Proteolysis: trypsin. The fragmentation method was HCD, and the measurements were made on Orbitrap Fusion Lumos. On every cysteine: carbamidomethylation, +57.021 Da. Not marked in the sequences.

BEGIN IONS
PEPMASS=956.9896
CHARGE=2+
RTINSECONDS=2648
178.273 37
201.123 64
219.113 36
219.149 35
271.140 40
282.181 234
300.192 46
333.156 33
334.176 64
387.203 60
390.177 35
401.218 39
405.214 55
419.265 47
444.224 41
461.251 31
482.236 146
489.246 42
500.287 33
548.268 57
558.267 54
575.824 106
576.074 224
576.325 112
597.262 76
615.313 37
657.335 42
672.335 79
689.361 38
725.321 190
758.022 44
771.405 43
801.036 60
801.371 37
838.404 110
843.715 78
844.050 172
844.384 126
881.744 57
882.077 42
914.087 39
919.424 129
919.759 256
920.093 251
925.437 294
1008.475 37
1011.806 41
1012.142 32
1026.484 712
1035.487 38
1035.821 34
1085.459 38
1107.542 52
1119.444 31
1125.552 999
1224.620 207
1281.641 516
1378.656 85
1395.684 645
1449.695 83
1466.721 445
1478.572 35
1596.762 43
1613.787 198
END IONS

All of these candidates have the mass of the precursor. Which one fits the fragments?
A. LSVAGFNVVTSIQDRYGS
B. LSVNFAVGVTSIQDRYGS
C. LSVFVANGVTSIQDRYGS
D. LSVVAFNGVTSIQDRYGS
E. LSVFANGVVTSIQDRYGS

LSVFANGVVTSIQDRYGS, candidate E. Per candidate, the matched b and y ions number 12 for A, 11 for B, 11 for C, 10 for D and 15 for E.

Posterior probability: 99%
Assigned peaks: 482.236 is y4, 597.262 is y5, 725.321 is y6, 838.404 is y7, 925.437 is y8, 1026.484 is y9, 1125.552 is y10, 1224.620 is y11, 1281.641 is y12, 1395.684 is y13, 1466.721 is y14, 1613.787 is y15, 201.123 is b2, 300.192 is b3, 689.361 is b7, 1008.475 is y9-H2O, 1107.542 is y10-H2O, 1378.656 is y13-NH3, 1449.695 is y14-NH3, 1596.762 is y15-NH3, 282.181 is b3-H2O, 500.287 is b5-H2O, 615.313 is b6-NH3, 672.335 is b7-NH3, 771.405 is b8-NH3, 219.113 is FA internal, 271.140 is NGV internal, 333.156 is FAN internal, 334.176 is SVF internal, 390.177 is FANG internal, 405.214 is SVFA internal